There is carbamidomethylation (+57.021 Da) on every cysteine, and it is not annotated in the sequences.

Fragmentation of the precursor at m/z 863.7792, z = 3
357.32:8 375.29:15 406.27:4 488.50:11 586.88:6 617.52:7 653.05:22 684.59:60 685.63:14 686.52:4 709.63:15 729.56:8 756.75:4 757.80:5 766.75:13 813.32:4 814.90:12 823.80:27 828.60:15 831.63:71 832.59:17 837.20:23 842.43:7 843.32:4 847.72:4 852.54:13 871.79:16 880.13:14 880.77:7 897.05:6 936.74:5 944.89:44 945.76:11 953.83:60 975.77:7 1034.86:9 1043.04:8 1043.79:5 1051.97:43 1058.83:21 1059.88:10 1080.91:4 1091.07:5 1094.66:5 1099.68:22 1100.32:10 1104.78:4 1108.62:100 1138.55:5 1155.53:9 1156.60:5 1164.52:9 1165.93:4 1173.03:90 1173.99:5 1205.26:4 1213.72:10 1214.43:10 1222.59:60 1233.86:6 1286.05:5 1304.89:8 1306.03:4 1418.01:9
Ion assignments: 375.29: y3+ +EVK; 488.50: y4+ +L; 684.59: y6+ +PV; 831.63: y7+ +M[+15.9949]; 944.89: y8+ +I; 1058.83: y9+ +N; 1286.05: y11+ +IN; 729.56: b7+; 828.60: b8+ +V; 975.77: b9+ +F; 1104.78: b10+ +E; 1233.86: b11+ +E; 617.52: b11++; 1304.89: b12+ +A; 653.05: b12++; 1418.01: b13+ +I; 709.63: b13++; 766.75: b14++ +N; 823.80: b15++ +N; 880.13: b16++ +I; 953.83: b17++ +M[+15.9949]; 1051.97: b19++ +PV; 1222.59: b22++ +LEV; 357.32: y3-H2O+; 1173.03: b21++ or y10+; 685.63: y6+ M+1; 832.59: y7+ M+1; 945.76: y8+ M+1; 1059.88: y9+ M+1; 1306.03: b12+ M+1
Best candidate: SGRDALEVFEEAINNIM[+15.9949]PVLEVK
P(correct): 0.99
Modifications: oxidation on M17; Molecular formula: C113H185N29O38S; Monoisotopic mass: 2588.3156 Da; Error: +0.1 ppm; Intensity explained: 67%; Cleavages seen: 14 of 22; From protein: Small ribosomal subunit protein uS7 (rpsG, A6QEJ8); Location: 54-76; Species: Staphylococcus aureus; Measured neutral mass: 2588.316 Da; Residues the ladder does not order: S1-E7, P18-V19, E21-V22

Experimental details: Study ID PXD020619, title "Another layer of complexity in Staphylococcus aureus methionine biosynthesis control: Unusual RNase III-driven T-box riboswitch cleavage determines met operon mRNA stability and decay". Taxonomy: Staphylococcus aureus subsp. aureus str. Newman. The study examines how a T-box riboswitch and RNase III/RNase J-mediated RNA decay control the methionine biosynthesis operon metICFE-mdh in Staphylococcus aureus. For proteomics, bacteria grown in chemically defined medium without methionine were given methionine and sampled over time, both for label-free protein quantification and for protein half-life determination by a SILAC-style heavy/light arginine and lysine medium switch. Conditions of this sample: strain: Newman; material: cells; medium: chemically defined medium without methionine; treatment: methionine addition after methionine deprivation; dose: 10 mM methionine; time: 60 min after methionine addition; method: Orbitrap Elite, label-free. Enzyme used for proteolysis: trypsin. MS/MS fragmentation: CID. Fragments were measured at unit resolution, so match them within 0.5 m/z.